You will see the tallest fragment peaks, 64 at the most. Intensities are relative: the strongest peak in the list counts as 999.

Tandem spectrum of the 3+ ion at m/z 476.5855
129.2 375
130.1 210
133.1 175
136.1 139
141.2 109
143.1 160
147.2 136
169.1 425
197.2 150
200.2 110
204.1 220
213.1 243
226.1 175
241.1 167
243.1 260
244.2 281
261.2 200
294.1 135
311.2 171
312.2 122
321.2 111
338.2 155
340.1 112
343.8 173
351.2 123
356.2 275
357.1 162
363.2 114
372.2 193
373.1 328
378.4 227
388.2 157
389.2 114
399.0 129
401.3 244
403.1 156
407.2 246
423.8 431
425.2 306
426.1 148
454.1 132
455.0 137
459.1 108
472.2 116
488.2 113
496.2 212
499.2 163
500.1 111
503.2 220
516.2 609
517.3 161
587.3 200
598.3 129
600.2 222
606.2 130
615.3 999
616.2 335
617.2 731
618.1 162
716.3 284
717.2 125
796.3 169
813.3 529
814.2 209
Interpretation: KNIC[Carbamidomethyl]VPVNNQNK
Confidence in the match: 0.99
Also possible: none close
Mass error: -0.3 ppm; Observed mass: 1426.735 Da; Order not shown by the fragments: K1-N2
What each peak is: 147.2: y1, 243.1: b2, 261.2: y2, 356.2: b3, 389.2: y3, 407.2: y7^2, 499.2: b4-NH3, 503.2: y4, 516.2: b4, 517.3: b4 isotope, 587.3: a5, 598.3: b5-NH3, 600.2: y5-NH3, 615.3: b5, 616.2: b5 isotope, 617.2: y5, 618.1: y5 isotope, 716.3: y6, 717.2: y6 isotope, 813.3: y7, 814.2: y7 isotope

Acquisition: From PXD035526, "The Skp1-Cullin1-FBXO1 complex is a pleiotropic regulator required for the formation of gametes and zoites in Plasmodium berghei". The sample material stems from Plasmodium berghei anka. Recorded for this sample: strain: ANKA; extract: anti-HA co-immunoprecipitation. Low-resolution MS/MS; allow 0.5 m/z on fragment masses.